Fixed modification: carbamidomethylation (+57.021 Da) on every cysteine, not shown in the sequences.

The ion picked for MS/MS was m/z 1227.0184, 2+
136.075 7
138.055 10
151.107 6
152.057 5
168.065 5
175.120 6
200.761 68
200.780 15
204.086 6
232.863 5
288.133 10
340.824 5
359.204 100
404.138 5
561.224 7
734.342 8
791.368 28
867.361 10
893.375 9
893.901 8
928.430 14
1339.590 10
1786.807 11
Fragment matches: 359.204 y3, 791.368 y7, 928.430 y8, 288.133 b2, 1339.590 y12, 734.342 y6, 136.075 Y immonium, 175.120 y1, 404.138 int. WGC
Top candidate: TWGCYPEGYNPAEHGPYDPSR
Match probability: 0.90
Elemental formula: C109H145N29O35S
Calculated mass: 2452.0179 Da
Precursor error: +1.8 ppm
Explained intensity: 53%
Bonds covered: 7 of 20
From protein: ATP synthase subunit f, mitochondrial (409930, A0A7M7TF03)
Protein's organism: Apis mellifera
Precursor neutral mass: 2452.022 Da
Stretches of unproven order: T1-W2, G3-Y9, N10-E13, P16-D18, P19-S20

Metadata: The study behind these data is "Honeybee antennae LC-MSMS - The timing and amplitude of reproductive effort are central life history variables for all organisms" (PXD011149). The sample derives from Apis mellifera. Nurse bee antennae homogenized in liquid nitrogen, urea/thiourea/CHAPS lysis, trypsin digestion, high pH reversed-phase fractionation into 7 fractions; nano-LC-MS/MS on Q Exactive HF with EASY-nLC 1200; label-free quantification in PEAKS. Protein digestion was performed with trypsin.